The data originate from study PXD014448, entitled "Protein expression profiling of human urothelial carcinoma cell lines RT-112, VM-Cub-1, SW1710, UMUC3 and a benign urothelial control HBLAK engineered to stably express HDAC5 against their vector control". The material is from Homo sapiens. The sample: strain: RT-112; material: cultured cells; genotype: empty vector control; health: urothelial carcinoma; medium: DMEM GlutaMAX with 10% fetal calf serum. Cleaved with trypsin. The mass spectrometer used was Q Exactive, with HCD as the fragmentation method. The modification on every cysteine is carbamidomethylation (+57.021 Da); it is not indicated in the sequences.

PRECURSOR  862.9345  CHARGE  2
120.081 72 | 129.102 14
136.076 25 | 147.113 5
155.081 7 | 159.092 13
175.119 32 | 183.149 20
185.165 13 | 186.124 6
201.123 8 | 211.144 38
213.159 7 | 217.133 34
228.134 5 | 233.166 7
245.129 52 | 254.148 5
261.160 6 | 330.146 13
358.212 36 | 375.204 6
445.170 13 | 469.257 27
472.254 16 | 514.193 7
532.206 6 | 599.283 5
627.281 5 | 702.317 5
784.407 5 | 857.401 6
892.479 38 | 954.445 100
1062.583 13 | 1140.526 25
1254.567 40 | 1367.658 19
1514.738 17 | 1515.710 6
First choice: IPFINWPWSDFFR
Assignment confidence: confident, 99%
Next best: none in contention
PTMs: none; Elemental formula: C88H113N19O18; Precursor error: +1.9 ppm; Intensity explained: 71%; Bonds covered: 8 of 12; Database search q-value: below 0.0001; Protein: Proteolipid protein 2 (PLP2, Q04941); Position in protein: 75-87; Observed mass: 1723.854 Da
What each peak is:
120.081 72 imm F | 129.102 14 ?
136.076 25 ? | 147.113 5 ?
155.081 7 ? | 159.092 13 imm W
175.119 32 y_1 | 183.149 20 a_2
185.165 13 ? | 186.124 6 ?
201.123 8 ? | 211.144 38 b_2
213.159 7 ? | 217.133 34 internal-PF-CO
228.134 5 internal-IN | 233.166 7 internal-FI-CO
245.129 52 internal-PF | 254.148 5 ?
261.160 6 internal-FI | 330.146 13 ?
358.212 36 b_3 | 375.204 6 internal-FIN
445.170 13 ? | 469.257 27 y_3
472.254 16 internal-PFIN | 514.193 7 ?
532.206 6 ? | 599.283 5 ?
627.281 5 ? | 702.317 5 ?
784.407 5 ? | 857.401 6 y_6
892.479 38 ? | 954.445 100 y_7
1062.583 13 ? | 1140.526 25 y_8
1254.567 40 y_9 | 1367.658 19 y_10
1514.738 17 ? | 1515.710 6 ?